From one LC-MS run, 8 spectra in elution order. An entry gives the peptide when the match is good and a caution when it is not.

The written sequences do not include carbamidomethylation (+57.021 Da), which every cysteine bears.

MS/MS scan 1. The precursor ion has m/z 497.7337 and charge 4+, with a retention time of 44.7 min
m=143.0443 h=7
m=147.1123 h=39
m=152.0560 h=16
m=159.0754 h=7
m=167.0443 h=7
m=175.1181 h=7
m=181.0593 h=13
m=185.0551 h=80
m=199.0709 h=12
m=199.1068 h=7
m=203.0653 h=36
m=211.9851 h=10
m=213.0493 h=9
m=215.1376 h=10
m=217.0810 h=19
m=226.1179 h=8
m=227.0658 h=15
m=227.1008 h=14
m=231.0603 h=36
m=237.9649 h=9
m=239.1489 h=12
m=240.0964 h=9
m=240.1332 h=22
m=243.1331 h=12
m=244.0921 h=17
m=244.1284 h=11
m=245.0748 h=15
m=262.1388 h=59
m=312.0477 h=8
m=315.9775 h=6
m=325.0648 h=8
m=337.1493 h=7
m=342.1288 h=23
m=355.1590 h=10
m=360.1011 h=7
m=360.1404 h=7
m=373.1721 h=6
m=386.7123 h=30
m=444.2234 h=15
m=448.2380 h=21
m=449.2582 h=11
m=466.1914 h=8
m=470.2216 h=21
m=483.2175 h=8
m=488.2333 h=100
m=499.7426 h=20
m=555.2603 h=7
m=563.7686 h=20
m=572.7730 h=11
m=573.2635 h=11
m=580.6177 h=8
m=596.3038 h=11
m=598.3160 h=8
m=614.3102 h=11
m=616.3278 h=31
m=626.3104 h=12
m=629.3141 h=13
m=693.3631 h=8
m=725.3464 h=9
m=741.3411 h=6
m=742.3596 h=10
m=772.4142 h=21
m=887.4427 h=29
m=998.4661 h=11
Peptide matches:
1. N(+0.98)DEDQKIEQDGVKPEDK, 0.95
Calculated mass: 1986.9018 Da
Precursor error: +2.0 ppm
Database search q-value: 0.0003
Protein's organism: Rattus norvegicus
Peak labels: {"488.2333": "y4+", "262.1388": "y2+", "147.1123": "y1+", "203.0653": "a2+", "231.0603": "b2+", "616.3278": "y5+", "386.7123": "y7++", "887.4427": "y8+", "342.1288": "internal PED", "470.2216": "y4-H2O+", "772.4142": "y7+", "563.7686": "y10-H2O++", "499.7426": "y9-NH3++", "217.0810": "internal DE-CO", "244.0921": "internal DQ", "245.0748": "internal DE", "227.0658": "internal DE-H2O", "444.2234": "y8++", "227.1008": "internal PE", "629.3141": "y11++", "243.1331": "internal IE", "572.7730": "y10++", "244.1284": "y2-H2O+", "998.4661": "y9-NH3+", "215.1376": "internal IE-CO", "213.0493": "b2-H2O+", "598.3160": "y5-H2O+", "693.3631": "y12++", "360.1011": "b3+", "199.1068": "internal PE-CO", "373.1721": "y3-H2O+"}

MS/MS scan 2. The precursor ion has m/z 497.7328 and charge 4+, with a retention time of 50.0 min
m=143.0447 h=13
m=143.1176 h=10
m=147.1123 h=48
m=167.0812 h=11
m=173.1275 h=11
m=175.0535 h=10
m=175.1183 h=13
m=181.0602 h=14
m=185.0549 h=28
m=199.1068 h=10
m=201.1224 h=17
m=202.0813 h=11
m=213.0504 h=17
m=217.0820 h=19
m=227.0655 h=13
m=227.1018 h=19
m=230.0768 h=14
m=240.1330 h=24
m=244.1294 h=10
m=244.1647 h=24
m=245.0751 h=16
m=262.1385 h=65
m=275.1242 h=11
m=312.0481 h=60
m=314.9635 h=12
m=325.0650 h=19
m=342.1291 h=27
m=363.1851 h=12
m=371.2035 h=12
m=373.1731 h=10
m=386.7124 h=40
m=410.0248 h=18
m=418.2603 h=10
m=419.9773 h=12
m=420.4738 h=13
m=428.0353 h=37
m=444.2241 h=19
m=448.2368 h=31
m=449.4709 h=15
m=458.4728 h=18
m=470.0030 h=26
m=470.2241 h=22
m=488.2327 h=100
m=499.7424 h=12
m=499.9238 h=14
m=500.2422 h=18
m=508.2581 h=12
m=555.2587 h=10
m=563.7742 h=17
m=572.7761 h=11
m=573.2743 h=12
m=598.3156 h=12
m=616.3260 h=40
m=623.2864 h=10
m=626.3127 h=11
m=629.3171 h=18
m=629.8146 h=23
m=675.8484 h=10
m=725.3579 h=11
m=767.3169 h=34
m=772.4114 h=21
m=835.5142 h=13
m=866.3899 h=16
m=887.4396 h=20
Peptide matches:
1. NDEDQKIEQDGVKPEDK isolated at M+1, 0.55
2. NDEDQ(+0.98)KIEQDGVKPEDK, 0.30
Protein's organism: Rattus norvegicus
Peak labels, assuming the first: {"488.2327": "y4+", "262.1385": "y2+", "147.1123": "y1+", "386.7124": "y7++", "616.3260": "y5+", "342.1291": "internal PED", "629.8146": "y11++ M+1", "470.2241": "y4-H2O+", "772.4114": "y7+", "887.4396": "y8+", "217.0820": "internal DE-CO", "227.1018": "internal PE", "444.2241": "y8++", "629.3171": "y11++", "500.2422": "y9-NH3++ M+1", "213.0504": "b2-NH3+", "563.7742": "y10-H2O++", "245.0751": "internal DE", "230.0768": "b2+", "227.0655": "internal DE-H2O", "499.7424": "y9-NH3++", "598.3156": "y5-H2O+", "573.2743": "y10++ M+1", "508.2581": "y9++", "572.7761": "y10++", "202.0813": "a2+", "373.1731": "y3-H2O+", "199.1068": "internal PE-CO", "244.1294": "y2-H2O+"}

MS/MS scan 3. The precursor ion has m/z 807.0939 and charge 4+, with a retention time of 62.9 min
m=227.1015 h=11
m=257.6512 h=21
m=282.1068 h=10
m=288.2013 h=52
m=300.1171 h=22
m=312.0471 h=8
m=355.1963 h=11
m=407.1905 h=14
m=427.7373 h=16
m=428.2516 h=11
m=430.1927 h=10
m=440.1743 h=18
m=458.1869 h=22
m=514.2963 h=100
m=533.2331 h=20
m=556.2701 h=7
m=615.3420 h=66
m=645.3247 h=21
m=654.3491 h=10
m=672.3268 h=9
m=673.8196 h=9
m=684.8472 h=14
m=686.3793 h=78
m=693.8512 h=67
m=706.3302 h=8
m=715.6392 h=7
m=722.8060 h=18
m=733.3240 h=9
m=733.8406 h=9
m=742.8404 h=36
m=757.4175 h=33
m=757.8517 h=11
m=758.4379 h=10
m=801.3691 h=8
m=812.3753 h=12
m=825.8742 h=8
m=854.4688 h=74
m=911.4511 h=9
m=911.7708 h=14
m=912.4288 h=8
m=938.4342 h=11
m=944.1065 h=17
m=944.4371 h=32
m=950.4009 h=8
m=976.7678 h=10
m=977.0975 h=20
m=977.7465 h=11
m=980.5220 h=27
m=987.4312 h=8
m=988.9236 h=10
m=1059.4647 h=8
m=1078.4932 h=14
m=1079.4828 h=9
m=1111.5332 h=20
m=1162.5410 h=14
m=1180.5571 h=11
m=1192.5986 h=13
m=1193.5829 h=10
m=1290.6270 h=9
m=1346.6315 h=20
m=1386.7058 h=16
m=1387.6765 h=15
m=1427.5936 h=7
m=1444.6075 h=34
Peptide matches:
1. AQPSDSAPEKGNKS(+79.97)PS(+79.97)PPPDGS(+79.97)PAATPEIR, 0.40
2. AQPSDS(+79.97)APEKGNKSPS(+79.97)PPPDGS(+79.97)PAATPEIR, 0.15
3. AQPS(+79.97)DSAPEKGNKSPS(+79.97)PPPDGS(+79.97)PAATPEIR, 0.15
4. AQPSDS(+79.97)APEKGNKS(+79.97)PSPPPDGS(+79.97)PAATPEIR, 0.10
The peaks do not settle the modification site.
Peak labels, assuming the first: {"514.2963": "y4+", "686.3793": "y6+", "854.4688": "y8+", "693.8512": "y14-H3PO4++", "615.3420": "y5+", "288.2013": "y2+", "742.8404": "y14++", "757.4175": "y7+", "300.1171": "internal PSD", "458.1869": "internal PSDSA", "645.3247": "y13-H3PO4++", "257.6512": "y4++", "427.7373": "y8++", "1386.7058": "y14-H3PO4+", "1078.4932": "y10+", "407.1905": "internal PPPD", "1192.5986": "y12-H3PO4+", "355.1963": "internal PEK", "227.1015": "internal PE", "654.3491": "internal PEKGNK", "282.1068": "internal PSD-H2O", "733.8406": "y14-H2O++", "825.8742": "y16-H3PO4++"}

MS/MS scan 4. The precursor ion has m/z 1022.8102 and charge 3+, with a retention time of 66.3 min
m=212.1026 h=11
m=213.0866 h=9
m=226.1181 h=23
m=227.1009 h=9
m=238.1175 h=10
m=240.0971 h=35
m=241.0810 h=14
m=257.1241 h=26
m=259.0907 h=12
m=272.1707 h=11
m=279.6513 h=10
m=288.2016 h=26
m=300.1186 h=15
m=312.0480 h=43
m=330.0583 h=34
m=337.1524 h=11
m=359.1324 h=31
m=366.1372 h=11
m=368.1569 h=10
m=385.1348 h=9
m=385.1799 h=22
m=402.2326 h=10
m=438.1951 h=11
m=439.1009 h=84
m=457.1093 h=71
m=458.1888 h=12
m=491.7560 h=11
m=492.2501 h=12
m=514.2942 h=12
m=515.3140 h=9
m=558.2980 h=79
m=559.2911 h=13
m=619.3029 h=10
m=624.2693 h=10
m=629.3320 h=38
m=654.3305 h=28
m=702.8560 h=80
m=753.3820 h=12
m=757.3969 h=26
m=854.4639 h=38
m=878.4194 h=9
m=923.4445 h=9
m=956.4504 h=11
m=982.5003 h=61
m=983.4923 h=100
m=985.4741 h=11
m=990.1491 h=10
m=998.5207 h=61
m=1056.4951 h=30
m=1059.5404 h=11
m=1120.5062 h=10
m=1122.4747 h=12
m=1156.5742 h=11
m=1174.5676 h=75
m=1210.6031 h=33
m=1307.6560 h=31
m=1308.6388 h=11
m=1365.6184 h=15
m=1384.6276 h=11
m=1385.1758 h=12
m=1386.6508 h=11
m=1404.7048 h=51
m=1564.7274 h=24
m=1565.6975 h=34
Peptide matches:
1. AQPSDSAPEKGNKS(+79.97)PSPPPDGSPAATPEIR isolated at M+1, 0.25
2. AQPSDSAPEKGNKSPS(+79.97)PPPDGSPAATPEIR isolated at M+1, 0.10
3. AQPSDS(+79.97)APEKGNKSPSPPPDGSPAATPEIR isolated at M+1, 0.10
4. AQPS(+79.97)DSAPEKGNKSPSPPPDGSPAATPEIR isolated at M+1, 0.05
The peaks do not settle the modification site.
Peak labels, assuming the first: {"702.8560": "y14++", "998.5207": "y10+", "1404.7048": "y14+", "854.4639": "y8+", "1210.6031": "y12+", "1307.6560": "y13+", "654.3305": "y13++", "288.2016": "y2+", "300.1186": "internal PSD", "514.2942": "y4+", "458.1888": "internal PSDSA"}

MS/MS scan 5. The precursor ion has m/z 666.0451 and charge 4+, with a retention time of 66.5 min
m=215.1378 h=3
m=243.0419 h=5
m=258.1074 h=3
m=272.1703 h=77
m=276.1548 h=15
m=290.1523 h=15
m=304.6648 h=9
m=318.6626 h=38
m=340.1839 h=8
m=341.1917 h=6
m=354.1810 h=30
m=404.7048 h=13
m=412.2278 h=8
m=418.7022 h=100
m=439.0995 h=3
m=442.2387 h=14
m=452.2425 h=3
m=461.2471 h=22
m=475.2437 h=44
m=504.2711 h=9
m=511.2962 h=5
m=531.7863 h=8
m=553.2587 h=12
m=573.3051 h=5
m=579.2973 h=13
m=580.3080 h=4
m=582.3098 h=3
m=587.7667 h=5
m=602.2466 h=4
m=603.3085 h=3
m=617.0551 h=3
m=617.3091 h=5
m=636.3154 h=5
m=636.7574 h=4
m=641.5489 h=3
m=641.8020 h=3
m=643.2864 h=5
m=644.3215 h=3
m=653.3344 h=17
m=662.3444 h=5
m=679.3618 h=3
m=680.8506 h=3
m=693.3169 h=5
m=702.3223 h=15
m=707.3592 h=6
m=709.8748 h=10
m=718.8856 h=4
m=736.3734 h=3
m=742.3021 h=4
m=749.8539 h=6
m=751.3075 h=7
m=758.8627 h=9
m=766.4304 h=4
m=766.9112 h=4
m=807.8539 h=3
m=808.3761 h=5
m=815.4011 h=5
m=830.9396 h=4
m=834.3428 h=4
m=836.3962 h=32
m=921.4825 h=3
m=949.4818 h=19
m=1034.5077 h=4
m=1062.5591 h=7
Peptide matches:
1. ARVDHGAEIITQS(+79.97)PSRSS(+79.97)VAS(+79.97)PR, 0.35
2. ARVDHGAEIITQS(+79.97)PSRS(+79.97)SVAS(+79.97)PR, 0.30
3. ARVDHGAEIITQS(+79.97)PS(+79.97)RSSVAS(+79.97)PR, 0.30
The peaks do not settle the modification site.
Protein's organism: Rattus norvegicus
Peak labels, assuming the first: {"418.7022": "b8++", "272.1703": "y2+", "475.2437": "b9++", "318.6626": "b6++", "836.3962": "b8+", "354.1810": "b7++", "949.4818": "b9+", "290.1523": "b5++", "442.2387": "b4+", "579.2973": "b5+", "553.2587": "y10-H3PO4++", "531.7863": "b10++", "412.2278": "y4-H3PO4+", "1062.5591": "b10+", "751.3075": "y13-H3PO4++", "341.1917": "y3-H3PO4+", "707.3592": "b7+", "636.3154": "b6+", "511.2962": "y5-H3PO4+", "573.3051": "b11-H2O++", "602.2466": "y10++", "636.7574": "y11-H3PO4++", "258.1074": "internal GAE", "582.3098": "b11++", "921.4825": "a9+", "807.8539": "y14-H3PO4++", "215.1378": "internal IT", "641.5489": "precursor-H3PO4++++", "679.3618": "a7+", "680.8506": "b13-H3PO4++", "641.8020": "precursor-H3PO4++++ M+1"}

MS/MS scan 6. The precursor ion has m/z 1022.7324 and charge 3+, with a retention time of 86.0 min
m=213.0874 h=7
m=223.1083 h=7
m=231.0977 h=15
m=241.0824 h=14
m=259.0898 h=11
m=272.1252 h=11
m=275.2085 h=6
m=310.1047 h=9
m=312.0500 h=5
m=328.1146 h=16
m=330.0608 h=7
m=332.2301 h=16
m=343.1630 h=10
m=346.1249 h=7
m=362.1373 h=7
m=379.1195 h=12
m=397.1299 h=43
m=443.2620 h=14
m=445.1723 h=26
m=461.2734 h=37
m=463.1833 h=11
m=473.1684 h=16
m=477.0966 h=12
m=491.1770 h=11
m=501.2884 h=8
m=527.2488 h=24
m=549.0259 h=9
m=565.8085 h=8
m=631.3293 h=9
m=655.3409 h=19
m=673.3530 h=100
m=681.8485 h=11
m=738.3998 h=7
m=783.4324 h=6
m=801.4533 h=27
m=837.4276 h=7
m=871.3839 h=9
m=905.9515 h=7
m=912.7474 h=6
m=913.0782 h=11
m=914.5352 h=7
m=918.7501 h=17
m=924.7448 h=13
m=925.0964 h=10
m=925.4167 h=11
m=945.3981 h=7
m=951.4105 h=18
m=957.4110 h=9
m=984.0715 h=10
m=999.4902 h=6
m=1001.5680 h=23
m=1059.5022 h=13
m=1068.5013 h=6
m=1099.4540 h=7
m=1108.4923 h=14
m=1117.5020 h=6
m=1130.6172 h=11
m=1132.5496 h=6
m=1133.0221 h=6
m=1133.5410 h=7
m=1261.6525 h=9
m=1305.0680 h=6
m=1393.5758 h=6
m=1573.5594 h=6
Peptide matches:
1. EESYES(+79.97)S(+79.97)GEHES(+79.97)LTMESLKPDEGKK, 0.80
2. EES(+79.97)YES(+79.97)SGEHES(+79.97)LTMESLKPDEGKK, 0.05
The peaks do not settle the modification site.
Protein's organism: Rattus norvegicus
Peak labels, assuming the first: {"673.3530": "y6+", "461.2734": "y4+", "801.4533": "y7+", "527.2488": "internal PDEGK", "1001.5680": "y9+", "655.3409": "y6-H2O+", "332.2301": "y3+", "328.1146": "b3-H2O+", "231.0977": "a2+", "241.0824": "b2-H2O+", "443.2620": "y4-H2O+", "491.1770": "b4-H2O+", "681.8485": "y12++", "1130.6172": "y10+", "259.0898": "b2+", "631.3293": "y11++", "1261.6525": "y11+", "501.2884": "y9++", "565.8085": "y10++", "905.9515": "y16-H3PO4++", "213.0874": "internal PD", "362.1373": "internal TME", "837.4276": "y15-H3PO4++", "914.5352": "y8+", "346.1249": "b3+", "738.3998": "y13++", "783.4324": "y7-H2O+", "275.2085": "y2+"}

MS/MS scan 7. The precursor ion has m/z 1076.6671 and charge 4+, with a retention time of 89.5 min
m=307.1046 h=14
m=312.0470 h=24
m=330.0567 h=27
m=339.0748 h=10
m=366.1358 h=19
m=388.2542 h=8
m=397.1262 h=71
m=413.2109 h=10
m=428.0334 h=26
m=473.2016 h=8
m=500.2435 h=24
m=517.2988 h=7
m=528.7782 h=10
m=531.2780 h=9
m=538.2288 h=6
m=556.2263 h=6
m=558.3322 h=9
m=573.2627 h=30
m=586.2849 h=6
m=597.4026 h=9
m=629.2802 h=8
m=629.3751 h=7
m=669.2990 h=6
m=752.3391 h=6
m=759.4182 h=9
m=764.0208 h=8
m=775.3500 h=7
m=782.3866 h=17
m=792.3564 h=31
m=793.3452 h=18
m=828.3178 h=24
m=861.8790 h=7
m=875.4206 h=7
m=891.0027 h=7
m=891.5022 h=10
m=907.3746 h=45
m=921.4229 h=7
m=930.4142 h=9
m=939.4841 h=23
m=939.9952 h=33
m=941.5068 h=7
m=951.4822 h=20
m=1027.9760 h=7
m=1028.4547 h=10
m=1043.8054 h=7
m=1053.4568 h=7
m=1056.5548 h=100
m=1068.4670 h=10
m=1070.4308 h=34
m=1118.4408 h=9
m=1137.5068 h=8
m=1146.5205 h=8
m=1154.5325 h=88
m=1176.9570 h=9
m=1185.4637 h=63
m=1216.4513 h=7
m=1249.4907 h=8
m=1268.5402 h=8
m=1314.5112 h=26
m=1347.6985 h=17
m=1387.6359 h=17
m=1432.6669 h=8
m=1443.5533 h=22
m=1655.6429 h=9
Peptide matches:
1. DNGGKTPGDFNYAYQKPES(+79.97)TTES(+79.97)PDEEDYDYESHEK isolated at M+1, 0.25
2. DNGGKTPGDFNYAYQKPEST(+79.97)TES(+79.97)PDEEDYDYESHEK isolated at M+1, 0.10
3. DNGGKTPGDFNY(+79.97)AYQKPESTTES(+79.97)PDEEDYDYESHEK isolated at M+1, 0.10
4. DNGGKTPGDFNYAYQKPESTT(+79.97)ES(+79.97)PDEEDYDYESHEK isolated at M+1, 0.10
The peaks do not settle the modification site.
Peak labels, assuming the first: {"1185.4637": "y9+", "907.3746": "y7+", "1070.4308": "y8+", "792.3564": "y6+", "573.2627": "b6+", "1314.5112": "y10+", "828.3178": "y13++", "500.2435": "y4+", "1443.5533": "y11+", "413.2109": "y3+", "1655.6429": "y13+", "629.2802": "y5+", "1249.4907": "b12-NH3+", "556.2263": "b6-NH3+", "669.2990": "b13++"}

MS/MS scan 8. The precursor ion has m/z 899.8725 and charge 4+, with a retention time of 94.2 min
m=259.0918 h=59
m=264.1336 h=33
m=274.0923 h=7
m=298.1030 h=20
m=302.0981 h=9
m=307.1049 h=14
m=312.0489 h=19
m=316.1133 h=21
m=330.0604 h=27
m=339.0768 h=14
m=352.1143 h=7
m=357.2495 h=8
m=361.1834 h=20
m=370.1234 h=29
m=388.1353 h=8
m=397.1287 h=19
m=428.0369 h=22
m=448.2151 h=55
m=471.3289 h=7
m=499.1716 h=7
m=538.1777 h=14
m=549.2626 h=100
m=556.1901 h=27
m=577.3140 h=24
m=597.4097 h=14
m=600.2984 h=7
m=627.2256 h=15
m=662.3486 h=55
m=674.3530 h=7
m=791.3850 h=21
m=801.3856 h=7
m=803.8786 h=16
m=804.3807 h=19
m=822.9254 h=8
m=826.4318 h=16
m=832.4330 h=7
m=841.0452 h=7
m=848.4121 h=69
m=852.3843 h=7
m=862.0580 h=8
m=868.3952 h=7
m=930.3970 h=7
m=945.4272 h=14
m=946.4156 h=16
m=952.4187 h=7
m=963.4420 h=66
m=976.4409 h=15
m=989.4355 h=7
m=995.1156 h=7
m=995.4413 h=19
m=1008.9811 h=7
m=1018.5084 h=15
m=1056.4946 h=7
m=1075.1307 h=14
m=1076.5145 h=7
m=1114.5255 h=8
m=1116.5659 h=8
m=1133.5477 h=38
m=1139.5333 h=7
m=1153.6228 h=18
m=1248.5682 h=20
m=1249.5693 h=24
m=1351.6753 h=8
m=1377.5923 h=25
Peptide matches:
1. EEEEGAFGEHGS(+79.97)QGTYSDTKENGIN(+0.98)GELTSADR isolated at M+1, 0.90
Calculated mass: 3594.4544 Da
Protein's organism: Rattus norvegicus
Peak labels: {"549.2626": "y5+", "848.4121": "y8+", "963.4420": "y9+", "259.0918": "b2+", "448.2151": "y4+", "662.3486": "y6+", "1133.5477": "y11+", "370.1234": "b3-H2O+", "556.1901": "b5-H2O+", "316.1133": "internal EEG", "791.3850": "y7+", "298.1030": "internal EEG-H2O", "361.1834": "y3+", "946.4156": "y9-NH3+", "627.2256": "b6-H2O+", "945.4272": "y9-H2O+", "302.0981": "internal N(+0.98)GE", "388.1353": "b3+", "852.3843": "y16-NH3++", "1076.5145": "y10+", "499.1716": "b4-H2O+"}

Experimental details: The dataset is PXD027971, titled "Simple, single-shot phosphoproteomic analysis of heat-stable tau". Organisms in this study: Macaca mulatta and Rattus norvegicus. enzyme=trypsin. Spectra from Q Exactive.